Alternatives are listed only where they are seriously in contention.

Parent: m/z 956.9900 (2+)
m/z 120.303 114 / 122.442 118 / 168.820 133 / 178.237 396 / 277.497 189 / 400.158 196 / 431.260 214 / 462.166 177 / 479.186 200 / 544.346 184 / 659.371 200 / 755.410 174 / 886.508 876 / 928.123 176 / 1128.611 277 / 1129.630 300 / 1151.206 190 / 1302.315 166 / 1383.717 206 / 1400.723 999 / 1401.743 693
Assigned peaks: 431.26 y4+ | 544.35 y5+ +I | 659.37 y6+ +D | 886.51 y8+ +LN | 1128.61 y10+ +EI | 1400.72 y13+ +GSQ | 400.16 b4+ | 755.41 y7-H2O+ | 1383.72 y13-NH3+
Proposed sequence: GNNNLGSQEILNDIQGVK
P(correct): 90%
PTMs: none
Explained intensity: 54%
Cleavages seen: 7 of 17
Source protein: Apoptotic protease-activating factor 1-like isoform X1 (LOC113498317, A0A7E5W0G1)
Protein's organism: Trichoplusia ni
Stretches of unproven order: G1-N4, G6-Q8, E9-I10, L11-N12, Q15-K18

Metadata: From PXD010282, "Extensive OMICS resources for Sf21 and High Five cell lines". Organisms in this study: Spodoptera frugiperda and Trichoplusia ni. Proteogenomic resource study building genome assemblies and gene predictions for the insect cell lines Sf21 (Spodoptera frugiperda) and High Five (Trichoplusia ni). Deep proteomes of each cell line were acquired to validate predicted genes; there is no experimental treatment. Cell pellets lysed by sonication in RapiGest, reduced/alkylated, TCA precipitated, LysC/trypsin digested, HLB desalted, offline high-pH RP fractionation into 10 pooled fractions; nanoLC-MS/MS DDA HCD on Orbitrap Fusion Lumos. Recorded for this sample: strain: High Five; material: cells; extract: tryptic peptides, high pH reversed-phase prefractionated; method: MaxQuant Andromeda peak list, HCD FTMS. Proteolysis was carried out with trypsin. Where isotope peaks gave a fragment's charge, it was converted to its singly charged m/z.